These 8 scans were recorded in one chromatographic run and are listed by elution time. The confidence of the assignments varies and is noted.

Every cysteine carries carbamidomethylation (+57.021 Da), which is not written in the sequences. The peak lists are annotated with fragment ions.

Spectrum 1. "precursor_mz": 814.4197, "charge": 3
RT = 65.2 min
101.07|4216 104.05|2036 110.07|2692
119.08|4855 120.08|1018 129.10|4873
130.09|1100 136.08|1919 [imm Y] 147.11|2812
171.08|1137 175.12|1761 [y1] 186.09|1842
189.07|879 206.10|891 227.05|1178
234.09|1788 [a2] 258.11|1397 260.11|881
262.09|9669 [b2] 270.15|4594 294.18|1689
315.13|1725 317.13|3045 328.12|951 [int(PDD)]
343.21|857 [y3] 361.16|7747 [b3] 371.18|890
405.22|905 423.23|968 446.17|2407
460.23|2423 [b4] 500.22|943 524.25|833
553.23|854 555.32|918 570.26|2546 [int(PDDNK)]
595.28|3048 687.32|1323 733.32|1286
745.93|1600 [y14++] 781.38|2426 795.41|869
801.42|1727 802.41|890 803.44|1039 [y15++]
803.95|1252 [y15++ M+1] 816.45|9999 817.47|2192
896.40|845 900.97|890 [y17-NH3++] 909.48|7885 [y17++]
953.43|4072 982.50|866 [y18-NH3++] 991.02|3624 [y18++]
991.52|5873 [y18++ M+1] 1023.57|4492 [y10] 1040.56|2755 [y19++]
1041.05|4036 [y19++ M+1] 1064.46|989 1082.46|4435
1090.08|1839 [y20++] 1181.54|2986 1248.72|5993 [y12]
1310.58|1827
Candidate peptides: {"TCVVYPDDNKPKPGEGLNLPAR with an M+1 precursor": "very likely, 90%"}
Observed mass: 2440.237 Da (M+1 peak)

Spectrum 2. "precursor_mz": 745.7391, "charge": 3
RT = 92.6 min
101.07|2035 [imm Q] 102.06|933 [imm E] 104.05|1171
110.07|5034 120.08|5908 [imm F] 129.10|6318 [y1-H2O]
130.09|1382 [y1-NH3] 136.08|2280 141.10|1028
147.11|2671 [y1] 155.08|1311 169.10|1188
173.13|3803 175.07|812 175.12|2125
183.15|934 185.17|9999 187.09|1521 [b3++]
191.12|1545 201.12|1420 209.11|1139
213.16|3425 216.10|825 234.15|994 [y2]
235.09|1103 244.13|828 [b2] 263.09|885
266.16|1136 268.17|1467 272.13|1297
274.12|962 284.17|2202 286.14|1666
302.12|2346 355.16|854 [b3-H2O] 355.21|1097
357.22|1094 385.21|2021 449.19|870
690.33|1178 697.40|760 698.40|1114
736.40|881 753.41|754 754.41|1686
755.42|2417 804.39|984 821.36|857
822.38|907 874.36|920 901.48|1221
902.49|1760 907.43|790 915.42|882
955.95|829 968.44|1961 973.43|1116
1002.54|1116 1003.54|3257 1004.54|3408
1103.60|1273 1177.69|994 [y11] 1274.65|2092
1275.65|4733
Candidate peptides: {"KDENGQQQKPSVISSLLFSK with an M+2 precursor": "toss-up, 40%", "other": "toss-up, 60%"}
Observed mass: 2234.195 Da (M+2 peak)

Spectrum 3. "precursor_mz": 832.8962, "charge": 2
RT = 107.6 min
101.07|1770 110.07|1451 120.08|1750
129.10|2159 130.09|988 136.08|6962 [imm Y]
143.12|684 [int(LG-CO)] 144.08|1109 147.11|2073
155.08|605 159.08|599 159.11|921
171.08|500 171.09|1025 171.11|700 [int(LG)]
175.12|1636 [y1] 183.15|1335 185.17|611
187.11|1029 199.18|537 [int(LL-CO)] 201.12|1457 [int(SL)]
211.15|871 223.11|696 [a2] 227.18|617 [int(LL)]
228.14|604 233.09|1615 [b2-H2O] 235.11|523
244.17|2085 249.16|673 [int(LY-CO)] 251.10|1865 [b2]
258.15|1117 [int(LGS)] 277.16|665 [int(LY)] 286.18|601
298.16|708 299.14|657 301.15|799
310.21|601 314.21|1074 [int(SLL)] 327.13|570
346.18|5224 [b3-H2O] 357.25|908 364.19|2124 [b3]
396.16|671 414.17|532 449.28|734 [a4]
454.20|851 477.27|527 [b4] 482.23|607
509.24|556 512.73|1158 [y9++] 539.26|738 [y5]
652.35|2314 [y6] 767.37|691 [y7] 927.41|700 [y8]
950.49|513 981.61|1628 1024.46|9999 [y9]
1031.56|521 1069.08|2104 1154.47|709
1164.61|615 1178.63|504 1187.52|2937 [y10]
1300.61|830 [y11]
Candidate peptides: {"YSLLYPCDLGSGYR with an M+1 precursor": "near certain, 99%"}
Observed mass: 1663.778 Da (M+1 peak)

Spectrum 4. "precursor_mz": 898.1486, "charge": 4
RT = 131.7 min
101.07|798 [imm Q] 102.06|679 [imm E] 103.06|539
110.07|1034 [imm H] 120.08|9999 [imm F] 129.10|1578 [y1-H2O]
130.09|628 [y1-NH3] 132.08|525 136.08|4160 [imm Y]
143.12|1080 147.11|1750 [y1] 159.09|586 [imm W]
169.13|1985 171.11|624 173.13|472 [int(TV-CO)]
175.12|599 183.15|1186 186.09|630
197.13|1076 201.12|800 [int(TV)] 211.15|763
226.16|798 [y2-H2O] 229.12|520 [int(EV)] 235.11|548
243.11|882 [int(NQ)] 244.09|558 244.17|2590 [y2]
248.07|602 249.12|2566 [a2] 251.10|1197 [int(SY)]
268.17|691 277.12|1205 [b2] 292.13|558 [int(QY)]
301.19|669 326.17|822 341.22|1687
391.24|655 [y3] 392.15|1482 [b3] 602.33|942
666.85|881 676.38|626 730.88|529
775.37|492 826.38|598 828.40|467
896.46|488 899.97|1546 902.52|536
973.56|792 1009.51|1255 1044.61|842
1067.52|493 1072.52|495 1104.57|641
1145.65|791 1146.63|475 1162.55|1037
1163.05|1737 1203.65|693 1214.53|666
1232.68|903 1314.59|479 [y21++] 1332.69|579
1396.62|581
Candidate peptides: {"FEDYNQYTVSYFWDKEDEEDDHLEVFPK with an M+2 precursor": "very likely, 85%", "other": "long shot, 15%"}
Observed mass: 3588.565 Da (M+2 peak)

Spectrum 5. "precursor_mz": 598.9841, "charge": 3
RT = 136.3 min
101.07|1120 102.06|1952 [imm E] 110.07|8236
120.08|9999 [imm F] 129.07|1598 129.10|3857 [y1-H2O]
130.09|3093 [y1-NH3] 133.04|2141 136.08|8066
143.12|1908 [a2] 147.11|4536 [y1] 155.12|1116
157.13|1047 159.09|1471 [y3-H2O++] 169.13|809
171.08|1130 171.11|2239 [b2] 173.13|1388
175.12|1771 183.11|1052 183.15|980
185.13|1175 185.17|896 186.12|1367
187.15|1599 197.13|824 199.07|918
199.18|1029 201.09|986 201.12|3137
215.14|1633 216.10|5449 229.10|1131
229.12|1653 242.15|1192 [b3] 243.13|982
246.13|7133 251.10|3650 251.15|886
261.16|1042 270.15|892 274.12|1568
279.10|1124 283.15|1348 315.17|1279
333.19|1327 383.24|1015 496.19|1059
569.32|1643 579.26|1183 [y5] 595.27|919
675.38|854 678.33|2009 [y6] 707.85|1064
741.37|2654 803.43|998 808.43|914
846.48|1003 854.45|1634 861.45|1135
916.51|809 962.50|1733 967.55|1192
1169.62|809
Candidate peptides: {"VAALDLGFNTLVEDSTK with an M+2 precursor": "toss-up, 40%", "VAALDLGFN[+0.9840]TLVEDSTK with an M+1 precursor": "long shot, 30%", "other": "long shot, 30%"}
Deamidation and a 13C precursor both add about 1 Da.
Observed mass: 1793.930 Da (M+2 peak)

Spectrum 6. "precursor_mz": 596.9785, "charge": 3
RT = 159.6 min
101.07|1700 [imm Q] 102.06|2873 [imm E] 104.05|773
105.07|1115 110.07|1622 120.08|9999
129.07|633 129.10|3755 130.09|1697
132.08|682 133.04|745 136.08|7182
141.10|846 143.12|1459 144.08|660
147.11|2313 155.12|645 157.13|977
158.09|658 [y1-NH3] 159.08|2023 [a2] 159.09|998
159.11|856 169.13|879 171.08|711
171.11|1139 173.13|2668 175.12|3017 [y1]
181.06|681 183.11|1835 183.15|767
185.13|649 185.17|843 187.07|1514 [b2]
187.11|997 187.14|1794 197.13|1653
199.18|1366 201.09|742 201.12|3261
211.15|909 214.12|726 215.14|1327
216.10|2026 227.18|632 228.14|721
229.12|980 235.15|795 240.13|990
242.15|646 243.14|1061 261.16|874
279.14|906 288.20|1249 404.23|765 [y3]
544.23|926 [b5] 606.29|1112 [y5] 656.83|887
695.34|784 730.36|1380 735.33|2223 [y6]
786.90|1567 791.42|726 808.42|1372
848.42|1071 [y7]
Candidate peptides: {"DAEIDIIGLLESDTQR with an M+1 precursor": "very likely, 90%"}
Observed mass: 1787.914 Da (M+1 peak)

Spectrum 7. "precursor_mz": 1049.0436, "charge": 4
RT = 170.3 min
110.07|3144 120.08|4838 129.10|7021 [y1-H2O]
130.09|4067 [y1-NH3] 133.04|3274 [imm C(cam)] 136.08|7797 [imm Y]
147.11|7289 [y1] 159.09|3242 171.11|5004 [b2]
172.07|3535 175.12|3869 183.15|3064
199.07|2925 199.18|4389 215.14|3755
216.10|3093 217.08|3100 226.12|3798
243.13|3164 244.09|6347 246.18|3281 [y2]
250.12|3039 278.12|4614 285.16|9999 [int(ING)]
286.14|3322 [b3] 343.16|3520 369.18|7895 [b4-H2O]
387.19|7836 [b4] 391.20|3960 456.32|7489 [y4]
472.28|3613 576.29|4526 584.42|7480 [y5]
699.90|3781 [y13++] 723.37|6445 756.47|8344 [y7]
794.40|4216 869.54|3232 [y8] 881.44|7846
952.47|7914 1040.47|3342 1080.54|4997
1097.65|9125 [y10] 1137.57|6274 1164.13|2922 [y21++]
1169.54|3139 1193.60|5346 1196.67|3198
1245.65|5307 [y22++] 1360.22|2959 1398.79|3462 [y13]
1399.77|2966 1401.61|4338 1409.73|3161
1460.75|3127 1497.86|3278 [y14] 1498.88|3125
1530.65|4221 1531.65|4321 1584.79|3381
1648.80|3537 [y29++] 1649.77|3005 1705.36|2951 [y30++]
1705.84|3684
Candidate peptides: {"IGDTINGLIESTCTEVYN[+0.9840]ETNKEIVTTVNNLGDKPIVK": "toss-up, 45%", "IGDTINGLIESTCTEVYNETN[+0.9840]KEIVTTVNNLGDKPIVK": "long shot, 35%", "other": "long shot, 20%"}
The peaks do not settle the modification site.
Observed mass: 4192.145 Da

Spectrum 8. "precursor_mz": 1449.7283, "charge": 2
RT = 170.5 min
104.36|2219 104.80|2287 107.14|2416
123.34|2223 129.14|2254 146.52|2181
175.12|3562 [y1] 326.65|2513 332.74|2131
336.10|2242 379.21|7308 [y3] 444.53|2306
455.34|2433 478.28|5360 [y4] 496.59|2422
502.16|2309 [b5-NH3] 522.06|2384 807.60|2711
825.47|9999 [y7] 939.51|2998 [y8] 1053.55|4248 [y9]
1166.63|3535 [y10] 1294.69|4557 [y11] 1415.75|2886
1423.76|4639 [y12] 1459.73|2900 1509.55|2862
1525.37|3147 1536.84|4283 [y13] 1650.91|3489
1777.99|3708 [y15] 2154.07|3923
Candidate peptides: {"GNESMIIDEMQLLEQLNNPHIVGFR with an M+1 precursor": "likely, 75%", "GN[+0.9840]ESMIIDEMQLLEQLNNPHIVGFR": "long shot, 10%"}
Deamidation and a 13C precursor both add about 1 Da.
Observed mass: 2897.442 Da (M+1 peak)

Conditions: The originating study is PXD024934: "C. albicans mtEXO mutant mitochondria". The sample was sourced from Candida albicans. Sample details: material: isolated mitochondria; extract: FASP trypsin digest. Proteolytic enzyme: trypsin. The mass spectrometer used was LTQ Orbitrap Elite, with HCD as the fragmentation method.